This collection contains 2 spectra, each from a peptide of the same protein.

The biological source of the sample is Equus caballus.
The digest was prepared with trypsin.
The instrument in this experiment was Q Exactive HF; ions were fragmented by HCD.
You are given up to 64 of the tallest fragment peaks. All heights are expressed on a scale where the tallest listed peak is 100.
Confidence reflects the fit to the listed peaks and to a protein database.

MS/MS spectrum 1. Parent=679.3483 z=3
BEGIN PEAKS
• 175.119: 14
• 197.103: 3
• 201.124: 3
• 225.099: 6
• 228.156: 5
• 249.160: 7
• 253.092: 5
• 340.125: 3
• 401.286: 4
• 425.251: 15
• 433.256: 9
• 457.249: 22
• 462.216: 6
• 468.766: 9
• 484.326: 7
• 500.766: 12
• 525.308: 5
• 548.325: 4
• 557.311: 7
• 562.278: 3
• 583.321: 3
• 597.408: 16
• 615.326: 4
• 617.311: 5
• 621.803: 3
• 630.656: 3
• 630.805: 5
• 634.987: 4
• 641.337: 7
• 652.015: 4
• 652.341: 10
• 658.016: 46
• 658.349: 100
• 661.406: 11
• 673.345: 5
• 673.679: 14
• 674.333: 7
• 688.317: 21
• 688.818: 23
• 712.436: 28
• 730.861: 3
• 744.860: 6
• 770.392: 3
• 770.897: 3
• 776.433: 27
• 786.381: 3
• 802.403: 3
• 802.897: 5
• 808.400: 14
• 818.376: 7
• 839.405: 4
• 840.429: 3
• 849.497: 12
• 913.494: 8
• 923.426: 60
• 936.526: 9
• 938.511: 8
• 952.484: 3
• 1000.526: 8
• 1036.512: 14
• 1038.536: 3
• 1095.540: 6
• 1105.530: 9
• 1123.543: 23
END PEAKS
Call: YLRPYDDISHDLM(ox)LLR (very strong)
Ions assigned: {"175.119": "y(1)", "197.103": "int SH-CO", "201.124": "int IS", "225.099": "int SH", "249.160": "a(2)", "253.092": "int HD", "340.125": "int SHD", "401.286": "y(3)", "425.251": "y(7)-CH4SO++", "433.256": "b(3)", "457.249": "y(7)++", "462.216": "b(7)++", "468.766": "y(8)-CH4SO++", "484.326": "y(4)-CH4SO", "500.766": "y(8)++", "525.308": "y(9)-CH4SO++", "548.325": "y(4)", "557.311": "y(9)++", "562.278": "b(9)++", "597.408": "y(5)-CH4SO", "621.803": "b(10)-H2O++", "630.805": "b(10)++", "658.016": "p-CH4SO+++", "658.349": "p-CH4SO+++ M+1", "661.406": "y(5)", "673.345": "p-H2O+++", "673.679": "p-NH3+++", "688.317": "b(11)++", "688.818": "b(11)++ M+1", "712.436": "y(6)-CH4SO", "744.860": "b(12)++", "776.433": "y(6)", "808.400": "b(6)", "818.376": "b(13)++", "849.497": "y(7)-CH4SO", "913.494": "y(7)", "923.426": "b(7)", "936.526": "y(8)-CH4SO", "1000.526": "y(8)", "1036.512": "b(8)", "1095.540": "a(9)", "1105.530": "b(9)-H2O", "1123.543": "b(9)"}
Apparently also in the isolation window: HTWETALLFPTVPSQGPR, charge 3, m/z 679.69; its peaks: y(6) 641.337, b(7) 839.405, y(9) 938.511, b(8) 952.484

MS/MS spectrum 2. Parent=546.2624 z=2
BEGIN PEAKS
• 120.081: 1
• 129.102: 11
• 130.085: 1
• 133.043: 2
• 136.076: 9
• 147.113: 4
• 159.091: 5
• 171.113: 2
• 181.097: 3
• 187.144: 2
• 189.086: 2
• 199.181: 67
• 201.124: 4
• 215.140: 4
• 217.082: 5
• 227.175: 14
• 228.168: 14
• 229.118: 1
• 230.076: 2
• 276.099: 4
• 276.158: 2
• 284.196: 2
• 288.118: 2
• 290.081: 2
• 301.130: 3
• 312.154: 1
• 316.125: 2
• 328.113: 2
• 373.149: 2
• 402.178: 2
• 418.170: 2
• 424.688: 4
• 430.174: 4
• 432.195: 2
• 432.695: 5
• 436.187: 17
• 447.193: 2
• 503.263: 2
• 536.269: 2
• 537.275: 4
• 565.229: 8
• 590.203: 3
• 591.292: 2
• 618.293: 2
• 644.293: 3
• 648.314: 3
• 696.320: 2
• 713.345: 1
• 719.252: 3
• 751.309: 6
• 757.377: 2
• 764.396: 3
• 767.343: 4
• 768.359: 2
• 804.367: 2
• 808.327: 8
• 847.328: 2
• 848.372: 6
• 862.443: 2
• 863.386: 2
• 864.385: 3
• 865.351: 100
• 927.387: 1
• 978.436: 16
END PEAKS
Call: IIGGWEC(cam)EK (very strong)
Ions assigned: {"129.102": "y(1)-H2O", "130.085": "y(1)-NH3", "133.043": "imm(C(cam))", "147.113": "y(1)", "159.091": "imm(W)", "171.113": "int IG", "199.181": "a(2)", "227.175": "b(2)", "276.158": "y(2)", "284.196": "b(3)", "290.081": "int EC(cam)", "301.130": "int GGW", "373.149": "int GWE", "430.174": "int GGWE", "436.187": "y(3)", "565.229": "y(4)", "751.309": "y(5)", "808.327": "y(6)", "865.351": "y(7)", "978.436": "y(8)"}

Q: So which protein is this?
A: Kallikrein-1E2 (KLK1E2, Q6H321).

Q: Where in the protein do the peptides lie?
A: IIGGWECEK (25-33), YLRPYDDISHDLMLLR (110-125).

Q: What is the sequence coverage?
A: Coverage = 25/261 residues = 10%.